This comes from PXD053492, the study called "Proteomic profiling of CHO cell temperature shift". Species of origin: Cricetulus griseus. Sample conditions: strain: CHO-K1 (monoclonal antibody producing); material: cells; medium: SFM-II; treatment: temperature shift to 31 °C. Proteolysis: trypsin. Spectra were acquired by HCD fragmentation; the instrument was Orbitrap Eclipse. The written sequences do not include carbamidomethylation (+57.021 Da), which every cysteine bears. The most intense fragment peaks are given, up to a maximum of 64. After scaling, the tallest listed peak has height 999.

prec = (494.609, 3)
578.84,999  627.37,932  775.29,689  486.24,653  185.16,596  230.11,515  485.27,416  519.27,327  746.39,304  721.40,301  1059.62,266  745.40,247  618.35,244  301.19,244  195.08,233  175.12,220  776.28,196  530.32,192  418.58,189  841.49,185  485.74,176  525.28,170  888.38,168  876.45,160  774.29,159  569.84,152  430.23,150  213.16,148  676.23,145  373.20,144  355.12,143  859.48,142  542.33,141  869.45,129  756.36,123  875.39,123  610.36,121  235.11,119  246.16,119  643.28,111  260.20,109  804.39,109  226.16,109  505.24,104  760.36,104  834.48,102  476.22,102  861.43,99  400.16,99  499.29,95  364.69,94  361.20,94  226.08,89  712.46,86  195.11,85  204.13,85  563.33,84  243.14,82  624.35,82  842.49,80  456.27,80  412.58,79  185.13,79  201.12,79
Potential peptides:
1. DFHKDILKPSPGK (0.90)
Modifications: none
Formula: C68H108N18O19
Share of listed intensity explained: 12%
Organism: Cricetulus griseus
Measured neutral mass: 1480.805 Da
Ions assigned:
485.27 y5+
301.19 y3+
869.45 b7+
756.36 b6+
610.36 y11++
235.11 a2+
643.28 b5+
400.16 b3+
204.13 y2+
243.14 y5++
456.27 y12+++
Probable second peptide in the scan: TQPPPKLPVGPSHK (3+, m/z 494.95): b2+ 230.11, y5+ 525.28, y6+ 624.35, y7+ 721.40, y8+ 834.48